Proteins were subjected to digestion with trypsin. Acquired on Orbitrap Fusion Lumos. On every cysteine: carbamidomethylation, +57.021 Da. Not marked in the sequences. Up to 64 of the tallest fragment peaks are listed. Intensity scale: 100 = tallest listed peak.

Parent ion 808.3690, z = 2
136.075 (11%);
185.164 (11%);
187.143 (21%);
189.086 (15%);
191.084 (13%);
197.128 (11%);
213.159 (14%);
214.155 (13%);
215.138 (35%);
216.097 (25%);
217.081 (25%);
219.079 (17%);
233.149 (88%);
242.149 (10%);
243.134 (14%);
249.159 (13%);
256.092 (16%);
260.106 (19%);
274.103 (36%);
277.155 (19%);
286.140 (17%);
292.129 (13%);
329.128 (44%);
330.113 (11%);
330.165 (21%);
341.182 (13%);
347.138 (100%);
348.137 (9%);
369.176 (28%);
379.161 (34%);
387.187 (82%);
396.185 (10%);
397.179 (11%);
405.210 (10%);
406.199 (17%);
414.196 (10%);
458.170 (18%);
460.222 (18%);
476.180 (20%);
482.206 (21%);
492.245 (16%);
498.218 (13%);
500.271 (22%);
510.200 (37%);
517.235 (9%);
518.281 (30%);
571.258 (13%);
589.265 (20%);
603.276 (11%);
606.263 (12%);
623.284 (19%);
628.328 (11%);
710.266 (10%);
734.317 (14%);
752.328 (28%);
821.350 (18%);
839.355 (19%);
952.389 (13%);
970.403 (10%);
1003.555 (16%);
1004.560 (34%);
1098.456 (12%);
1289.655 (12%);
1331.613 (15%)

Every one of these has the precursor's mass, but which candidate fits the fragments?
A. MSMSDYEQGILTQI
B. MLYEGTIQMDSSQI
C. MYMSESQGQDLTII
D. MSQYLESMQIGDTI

MSQYLESMQIGDTI, listed as D.

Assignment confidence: secure
Peak labels:
233.149	y_2
518.281	y_5
219.079	b_2
347.138	b_3
510.200	b_4
623.284	b_5
752.328	b_6
839.355	b_7
970.403	b_8
1098.456	b_9
215.138	y_2-H2O
330.165	y_3-H2O
387.187	y_4-H2O
500.271	y_5-H2O
628.328	y_6-H2O
329.128	b_3-H2O
330.113	b_3-NH3
606.263	b_5-NH3
734.317	b_6-H2O
821.350	b_7-H2O
952.389	b_8-H2O
191.084	a_2
482.206	a_4
189.086	ES-CO internal
214.155	QI-CO internal
216.097	SQ internal
217.081	ES internal
242.149	QI internal
243.134	LE internal
249.159	YL-CO internal
256.092	GDT-H2O internal
260.106	MQ internal
274.103	GDT internal
277.155	YL internal
286.140	IGD internal
292.129	QY internal
379.161	SQY internal
405.210	QYL internal
406.199	YLE internal
414.196	QIGD internal
460.222	SMQI internal
476.180	ESMQ internal
492.245	SQYL internal
136.075	immonium Y